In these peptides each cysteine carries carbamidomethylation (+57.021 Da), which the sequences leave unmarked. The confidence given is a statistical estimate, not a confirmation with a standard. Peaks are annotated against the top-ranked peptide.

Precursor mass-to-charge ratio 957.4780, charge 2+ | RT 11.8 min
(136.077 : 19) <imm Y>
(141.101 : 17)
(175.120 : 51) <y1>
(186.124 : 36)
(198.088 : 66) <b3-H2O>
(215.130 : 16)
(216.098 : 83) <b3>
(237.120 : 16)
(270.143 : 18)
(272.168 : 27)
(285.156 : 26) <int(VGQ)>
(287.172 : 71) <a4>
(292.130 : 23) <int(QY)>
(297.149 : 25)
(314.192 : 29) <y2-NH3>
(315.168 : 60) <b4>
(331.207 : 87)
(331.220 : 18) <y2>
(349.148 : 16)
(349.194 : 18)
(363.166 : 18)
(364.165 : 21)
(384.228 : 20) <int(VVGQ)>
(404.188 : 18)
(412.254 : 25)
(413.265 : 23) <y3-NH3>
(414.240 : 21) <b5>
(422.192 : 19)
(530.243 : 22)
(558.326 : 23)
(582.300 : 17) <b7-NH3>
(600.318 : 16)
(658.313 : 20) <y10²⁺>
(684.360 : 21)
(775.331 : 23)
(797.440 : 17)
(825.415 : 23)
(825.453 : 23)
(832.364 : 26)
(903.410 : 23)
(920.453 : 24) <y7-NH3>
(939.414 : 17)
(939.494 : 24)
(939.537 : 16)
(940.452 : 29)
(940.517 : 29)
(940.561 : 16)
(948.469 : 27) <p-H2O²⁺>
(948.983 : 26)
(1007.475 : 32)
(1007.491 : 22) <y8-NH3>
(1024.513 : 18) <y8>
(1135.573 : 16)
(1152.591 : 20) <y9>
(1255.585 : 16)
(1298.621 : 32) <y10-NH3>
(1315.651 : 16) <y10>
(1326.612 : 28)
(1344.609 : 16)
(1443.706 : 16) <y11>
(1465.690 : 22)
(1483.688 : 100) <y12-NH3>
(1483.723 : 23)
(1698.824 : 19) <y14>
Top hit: GSAVVGQYQSYSEQVRR, 99%
Intensity explained: 48%; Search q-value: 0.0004; Order not shown by the fragments: G1-A3, S10-V15

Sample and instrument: Digestion enzyme: trypsin. Instrument for these spectra: TripleTOF 5600.